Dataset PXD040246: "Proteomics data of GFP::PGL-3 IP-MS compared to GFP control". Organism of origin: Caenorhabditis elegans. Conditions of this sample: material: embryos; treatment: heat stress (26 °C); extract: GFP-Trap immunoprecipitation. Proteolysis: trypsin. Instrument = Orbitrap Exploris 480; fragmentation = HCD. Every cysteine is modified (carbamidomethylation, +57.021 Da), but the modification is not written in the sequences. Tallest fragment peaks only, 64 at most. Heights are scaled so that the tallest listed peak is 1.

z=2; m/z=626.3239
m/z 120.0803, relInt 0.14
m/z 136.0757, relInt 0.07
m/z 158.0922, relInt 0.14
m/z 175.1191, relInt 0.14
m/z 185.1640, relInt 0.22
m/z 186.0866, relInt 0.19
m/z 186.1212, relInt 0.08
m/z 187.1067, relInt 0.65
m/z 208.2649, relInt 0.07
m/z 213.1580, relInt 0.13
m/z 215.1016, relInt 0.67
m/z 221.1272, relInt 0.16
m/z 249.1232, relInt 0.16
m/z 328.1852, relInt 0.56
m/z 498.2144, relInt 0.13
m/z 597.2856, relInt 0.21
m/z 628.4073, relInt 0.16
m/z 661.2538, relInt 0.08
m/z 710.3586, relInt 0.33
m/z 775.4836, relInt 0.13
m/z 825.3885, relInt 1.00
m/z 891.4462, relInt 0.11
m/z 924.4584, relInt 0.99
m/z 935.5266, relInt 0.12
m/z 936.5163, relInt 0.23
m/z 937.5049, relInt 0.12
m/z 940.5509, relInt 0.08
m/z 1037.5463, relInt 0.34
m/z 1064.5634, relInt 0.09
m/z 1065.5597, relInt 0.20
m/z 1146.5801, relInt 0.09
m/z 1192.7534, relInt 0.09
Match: DVIVDLVCYR 0.99
Modified residues: only the fixed ones
Chemical formula: C55H90N14O17S
Calculated mass: 1250.6329 Da
Taxon: Caenorhabditis elegans
Stretches of unproven order: D1-V2, C8-Y9
Peak assignments: imm Y at 136.0757, y1-NH3 at 158.0922, y1 at 175.1191, internal VI-CO at 185.1640, a2 at 187.1067, internal VI at 213.1580, b2 at 215.1016, b3 at 328.1852, y3 at 498.2144, y4 at 597.2856, y5 at 710.3586, y6 at 825.3885, y7 at 924.4584, y8 at 1037.5463